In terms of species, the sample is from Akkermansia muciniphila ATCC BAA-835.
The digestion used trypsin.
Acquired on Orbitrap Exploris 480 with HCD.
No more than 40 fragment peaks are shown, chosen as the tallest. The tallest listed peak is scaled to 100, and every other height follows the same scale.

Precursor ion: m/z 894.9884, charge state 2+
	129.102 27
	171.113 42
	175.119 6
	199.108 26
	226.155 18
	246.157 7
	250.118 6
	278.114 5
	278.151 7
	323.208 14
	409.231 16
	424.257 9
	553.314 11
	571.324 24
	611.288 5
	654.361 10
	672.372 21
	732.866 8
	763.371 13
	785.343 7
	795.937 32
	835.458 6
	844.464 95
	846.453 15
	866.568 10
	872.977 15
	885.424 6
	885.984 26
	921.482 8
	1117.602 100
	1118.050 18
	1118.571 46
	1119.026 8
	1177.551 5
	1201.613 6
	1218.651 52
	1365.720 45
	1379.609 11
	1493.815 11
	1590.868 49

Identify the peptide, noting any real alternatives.
#1 TPPKFTPVSTTMLVNR - very strong

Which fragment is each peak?
ion	m/z
y1	175.119
y8	921.482
y10	1117.602
y11	1218.651
y12	1365.720
y13	1493.815
y14	1590.868
y14^2	795.937
y15^2	844.464
b2	199.108
b4	424.257
b5	571.324
b6	672.372
y15-H2O^2	835.458
b3-H2O	278.151
b5-H2O	553.314
b6-H2O	654.361
a2	171.113
prec-H2O^2	885.984
internal-PK	226.155
internal-PPK	323.208